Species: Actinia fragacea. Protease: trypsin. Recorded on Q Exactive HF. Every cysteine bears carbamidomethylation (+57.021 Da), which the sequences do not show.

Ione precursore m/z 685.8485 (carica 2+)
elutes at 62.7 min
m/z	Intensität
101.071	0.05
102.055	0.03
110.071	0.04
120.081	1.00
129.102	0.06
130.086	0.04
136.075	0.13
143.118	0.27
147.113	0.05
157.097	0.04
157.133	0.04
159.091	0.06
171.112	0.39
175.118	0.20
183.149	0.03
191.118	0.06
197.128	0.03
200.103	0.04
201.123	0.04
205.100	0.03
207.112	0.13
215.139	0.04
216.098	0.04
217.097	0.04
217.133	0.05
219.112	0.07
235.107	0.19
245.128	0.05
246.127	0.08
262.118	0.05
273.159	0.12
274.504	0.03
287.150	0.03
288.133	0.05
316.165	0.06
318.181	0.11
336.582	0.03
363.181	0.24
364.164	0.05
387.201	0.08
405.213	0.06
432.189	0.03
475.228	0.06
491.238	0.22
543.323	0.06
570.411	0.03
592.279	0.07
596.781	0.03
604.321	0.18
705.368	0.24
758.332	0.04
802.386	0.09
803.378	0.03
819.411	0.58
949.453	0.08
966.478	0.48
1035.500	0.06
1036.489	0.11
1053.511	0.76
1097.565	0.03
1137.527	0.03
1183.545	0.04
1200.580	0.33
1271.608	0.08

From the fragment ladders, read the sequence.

Given a precursor m/z of 685.8485 and a charge of 2+, the neutral mass equals 1369.682 Da.

y ladder, read from the C-terminal end, beginning with water plus a proton (19.018):
y1 175.118: +156.100 = R
y3 363.181: +188.063 = a gap (could be G + M, or S + T, in either order)
y4 491.238: +128.057 = Q
y5 604.321: +113.083 = L/I
y6 705.368: +101.047 = T
y7 819.411: +114.043 = N
y8 966.478: +147.067 = F
y9 1053.511: +87.033 = S
y10 1200.580: +147.069 = F
y11 1271.608: +71.028 = A
What remains between the final y ion and the whole peptide (MH+)? 99.08 = V

We read the b series from the N-terminus, starting from a proton (1.007):
b2 171.112: +170.105 = a gap (could be A + V, or G + L/I, in either order)
b3 318.181: +147.069 = F
b4 405.213: +87.032 = S

These singly charged ions give only part of the sequence: VAFSFNTLQ[gap 188.063]R. Read L as L or I.

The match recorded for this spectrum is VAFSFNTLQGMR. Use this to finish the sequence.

GM accounts for the 188.063 gap (calc. 188.062).
The whole peptide comes to 1369.681 Da, against 1369.682 measured.

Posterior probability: 99%
Marked peaks: 175.118 (y1), 363.181 (y3), 491.238 (y4), 604.321 (y5), 705.368 (y6), 819.411 (y7), 966.478 (y8), 1053.511 (y9), 1200.580 (y10), 1271.608 (y11), 171.112 (b2), 318.181 (b3), 405.213 (b4), 802.386 (y7-17), 949.453 (y8-17), 475.228 (y8-17(2+)), 1035.500 (y9-18), 1036.489 (y9-17), 1183.545 (y10-17), 592.279 (y10-17(2+)), 387.201 (b4-18), 143.118 (a2), 191.118 (int(AF-28)), 197.128 (int(TL-18)), 207.112 (int(FS-28)), 215.139 (int(TL)), 216.098 (int(NT)), 217.097 (int(FS-18)), 219.112 (int(AF)), 235.107 (int(FS)), 262.118 (int(FN)), 101.071 (immonium Q), 120.081 (immonium F)